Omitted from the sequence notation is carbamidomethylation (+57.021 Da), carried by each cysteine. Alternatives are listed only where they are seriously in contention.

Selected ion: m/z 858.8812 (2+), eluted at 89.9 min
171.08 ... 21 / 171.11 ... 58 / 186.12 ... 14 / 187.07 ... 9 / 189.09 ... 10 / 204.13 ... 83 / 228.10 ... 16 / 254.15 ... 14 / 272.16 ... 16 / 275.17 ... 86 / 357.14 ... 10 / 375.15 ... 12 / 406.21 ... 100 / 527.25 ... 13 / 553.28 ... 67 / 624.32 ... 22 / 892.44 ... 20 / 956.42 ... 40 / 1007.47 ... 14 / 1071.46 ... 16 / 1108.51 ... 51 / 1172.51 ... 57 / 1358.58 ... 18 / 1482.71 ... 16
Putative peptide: GITSGETDGM[Oxidation]QAFMAGK
Conf.: 0.99
Mods: oxidation on M10
Elemental formula: C70H113N19O27S2
Theoretical neutral mass: 1715.7495 Da
Precursor error: -0.9 ppm
Explained intensity: 92%
Organism: Pseudomonas aeruginosa
Order not shown by the fragments: G1-I2, G5-E6, G9-Q11, G16-K17
Marked peaks: 406.21 is y4 | 275.17 is y3 | 204.13 is y2 | 553.28 is y5 | 171.11 is b2 | 1172.51 is y11 | 1108.51 is y11-CH4SO | 956.42 is y9 | 624.32 is y6 | 171.08 is int. TS-H2O | 1358.58 is y13 | 1071.46 is y10 | 272.16 is b3 | 1007.47 is y10-CH4SO | 186.12 is y2-H2O | 254.15 is b3-H2O | 527.25 is b6-H2O | 375.15 is int. TSGE | 189.09 is int. TS | 187.07 is int. GE

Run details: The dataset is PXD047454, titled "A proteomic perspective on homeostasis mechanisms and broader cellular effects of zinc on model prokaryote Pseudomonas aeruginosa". The analysed material came from Pseudomonas aeruginosa PAO1. Recorded for this sample: material: cells; medium: M9 minimal medium; time: 16 h (mid-log phase). The proteins had been digested by trypsin. Data acquired on Q Exactive.